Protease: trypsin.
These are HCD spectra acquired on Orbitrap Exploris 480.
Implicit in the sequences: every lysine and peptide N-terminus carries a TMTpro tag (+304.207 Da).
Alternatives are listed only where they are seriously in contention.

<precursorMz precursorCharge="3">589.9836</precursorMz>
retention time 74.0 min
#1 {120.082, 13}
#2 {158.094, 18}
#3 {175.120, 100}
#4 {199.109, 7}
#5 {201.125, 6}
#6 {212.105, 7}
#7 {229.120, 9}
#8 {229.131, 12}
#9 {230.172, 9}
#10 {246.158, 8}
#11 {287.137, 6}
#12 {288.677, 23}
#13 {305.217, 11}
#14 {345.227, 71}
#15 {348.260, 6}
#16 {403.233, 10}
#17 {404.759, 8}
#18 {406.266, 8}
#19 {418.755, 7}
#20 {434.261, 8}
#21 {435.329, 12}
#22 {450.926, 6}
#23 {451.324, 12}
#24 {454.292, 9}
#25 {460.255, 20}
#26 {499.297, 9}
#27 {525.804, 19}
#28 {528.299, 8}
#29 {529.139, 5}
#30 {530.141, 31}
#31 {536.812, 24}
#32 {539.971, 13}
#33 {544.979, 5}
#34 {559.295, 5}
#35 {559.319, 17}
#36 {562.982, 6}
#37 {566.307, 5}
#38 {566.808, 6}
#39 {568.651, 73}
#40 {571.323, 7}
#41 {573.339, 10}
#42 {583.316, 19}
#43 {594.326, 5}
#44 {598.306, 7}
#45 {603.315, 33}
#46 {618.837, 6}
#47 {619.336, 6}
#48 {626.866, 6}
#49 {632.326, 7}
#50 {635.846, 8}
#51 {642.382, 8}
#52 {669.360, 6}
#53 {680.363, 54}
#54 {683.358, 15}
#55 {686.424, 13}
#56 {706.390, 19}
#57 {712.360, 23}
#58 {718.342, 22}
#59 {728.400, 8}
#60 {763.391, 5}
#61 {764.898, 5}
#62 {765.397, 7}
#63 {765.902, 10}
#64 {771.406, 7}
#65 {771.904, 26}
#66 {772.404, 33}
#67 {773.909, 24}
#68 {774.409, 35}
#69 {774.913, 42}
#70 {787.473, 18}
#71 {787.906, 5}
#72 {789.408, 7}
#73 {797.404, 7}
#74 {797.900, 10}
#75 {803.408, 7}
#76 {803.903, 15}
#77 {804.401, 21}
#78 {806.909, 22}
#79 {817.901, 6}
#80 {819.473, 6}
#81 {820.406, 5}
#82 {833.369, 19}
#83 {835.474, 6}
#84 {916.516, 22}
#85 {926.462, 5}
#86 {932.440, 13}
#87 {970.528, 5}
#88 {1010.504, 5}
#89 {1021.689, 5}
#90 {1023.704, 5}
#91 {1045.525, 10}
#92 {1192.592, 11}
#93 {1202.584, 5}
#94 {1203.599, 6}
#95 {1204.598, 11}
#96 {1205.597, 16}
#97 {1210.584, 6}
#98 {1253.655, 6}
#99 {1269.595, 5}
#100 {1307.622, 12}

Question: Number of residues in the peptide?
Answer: 12 amino acid residues.

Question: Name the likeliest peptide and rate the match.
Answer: RDFLVDDAEVER
Match confidence: 99%
Not ruled out: none in contention

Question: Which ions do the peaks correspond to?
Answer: 120.082 immonium F; 158.094 y1-NH3; 175.120 y1; 287.137 y2-NH3; 288.677 b2(2+); 305.217 whole tag; 403.233 y3; 418.755 b4(2+); 525.804 b6(2+); 559.319 b2-NH3; 583.316 b7(2+); 603.315 y5; 618.837 b8(2+); 619.336 b8(2+) 13C; 683.358 b9(2+); 706.390 b3-NH3; 718.342 y6; 819.473 b4-NH3; 833.369 y7; 932.440 y8; 1045.525 y9; 1192.592 y10; 1307.622 y11
Probably mixed in: EM[Oxidation]DRETLIDVAR/3 at m/z 589.98, with 246.158 y2; 345.227 y3; 460.255 y4; 573.339 y5; 686.424 y6; 787.473 y7; 916.516 y8